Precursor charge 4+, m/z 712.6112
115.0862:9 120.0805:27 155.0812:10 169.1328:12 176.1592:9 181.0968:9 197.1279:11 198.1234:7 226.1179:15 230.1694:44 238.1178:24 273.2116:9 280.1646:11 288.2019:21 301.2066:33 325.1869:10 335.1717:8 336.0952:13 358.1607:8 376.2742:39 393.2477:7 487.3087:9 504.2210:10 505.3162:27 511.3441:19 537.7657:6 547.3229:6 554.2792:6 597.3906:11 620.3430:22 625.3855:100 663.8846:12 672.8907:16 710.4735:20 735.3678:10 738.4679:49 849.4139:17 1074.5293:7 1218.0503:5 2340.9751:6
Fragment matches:
mz,ion
376.27,y(1)+ +K(+229.16)
505.32,y(2)+ +E
620.34,y(3)+ +D
735.37,y(4)+ +D
849.41,y(5)+ +N
1074.53,y(7)+ +PQ
537.77,y(7)++
301.21,b(1)+ +(+229.16)-A
511.34,b(3)+ +PL
625.39,b(4)+ +N
738.47,b(5)+ +I
487.31,y(2)-H2O+
273.21,a(1)+
597.39,a(4)+
710.47,a(5)+
155.08,int(PG)
169.13,int(PV-CO)
197.13,int(PV)
198.12,int(PQ-CO)
226.12,int(PQ)
325.19,int(PLN)
336.10,int(PGT(+79.97))
358.16,int(LED)
554.28,int(PVLED)
120.08,imm(F)
230.17,cleaved tag
Proposed peptide: (+229.16)-APLNIPGT(+79.97)PVLEDFPQNDDEK(+229.16)
Posterior probability: 99%
Chemical formula: C118[13C]8H198N27[15N]2O43P
Mass error: +0.4 ppm
Protein: Condensin complex subunit 2 (NCAPH, Q15003)
Species: Homo sapiens
Precursor neutral mass: 2846.416 Da

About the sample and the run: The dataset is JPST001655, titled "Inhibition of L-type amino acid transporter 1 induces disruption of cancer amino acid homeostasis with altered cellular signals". Source organism: Homo sapiens. Conditions of this sample: material: biliary tract cancer cells; strain: KKU-213; time: 30 min; extract: Fe(III)-IMAC phosphopeptide enrichment. Proteins were cut into peptides with trypsin. Spectra from Q Exactive.